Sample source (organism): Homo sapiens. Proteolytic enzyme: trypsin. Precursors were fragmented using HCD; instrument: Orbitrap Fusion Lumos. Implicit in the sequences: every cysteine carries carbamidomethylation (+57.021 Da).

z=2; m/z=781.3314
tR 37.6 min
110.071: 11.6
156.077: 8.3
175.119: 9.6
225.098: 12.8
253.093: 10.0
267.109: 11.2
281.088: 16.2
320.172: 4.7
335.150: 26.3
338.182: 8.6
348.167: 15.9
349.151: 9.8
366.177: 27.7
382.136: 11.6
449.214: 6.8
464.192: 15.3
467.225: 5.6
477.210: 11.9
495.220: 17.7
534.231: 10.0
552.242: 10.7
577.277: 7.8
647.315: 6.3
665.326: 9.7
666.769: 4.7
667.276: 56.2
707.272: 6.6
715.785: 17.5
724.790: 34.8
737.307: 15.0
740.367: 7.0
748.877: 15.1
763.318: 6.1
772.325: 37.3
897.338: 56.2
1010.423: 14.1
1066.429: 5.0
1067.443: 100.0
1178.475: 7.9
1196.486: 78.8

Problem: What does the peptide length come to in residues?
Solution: The peptide is 12 residues long.

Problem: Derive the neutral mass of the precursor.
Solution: Mass (neutral) 1560.648 Da, computed as (m/z − 1.00728) × 2.

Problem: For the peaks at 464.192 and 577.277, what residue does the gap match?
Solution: With a residue mass of 113.084, leucine or isoleucine (L/I) matches the gap of 113.085.

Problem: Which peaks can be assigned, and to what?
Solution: 110.071 is immonium H, 175.119 is y1, 225.098 is int(DH-CO), 253.093 is int(DH), 267.109 is int(HE), 335.150 is y2, 338.182 is a3, 348.167 is b3-H2O, 366.177 is b3, 382.136 is int(DHE), 464.192 is y3, 467.225 is a4, 477.210 is b4-H2O, 495.220 is b4, 534.231 is y8++, 552.242 is b5, 577.277 is y4, 647.315 is b6-H2O, 665.326 is b6, 667.276 is y10++, 715.785 is y11-H2O++, 724.790 is y11++, 737.307 is y5, 772.325 is precursor-H2O++, 897.338 is y6, 1010.423 is y7, 1067.443 is y8, 1178.475 is y9-H2O, 1196.486 is y9

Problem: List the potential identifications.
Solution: LDHEGICCIECR (firm, 99%)

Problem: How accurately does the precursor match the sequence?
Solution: Error 0.0 ppm vs. calculated m/z 781.3314.

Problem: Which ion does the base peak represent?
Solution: Ion: y8. m/z: 1067.443. Corresponds to the last 8 residues (GICCIECR), charge 1+.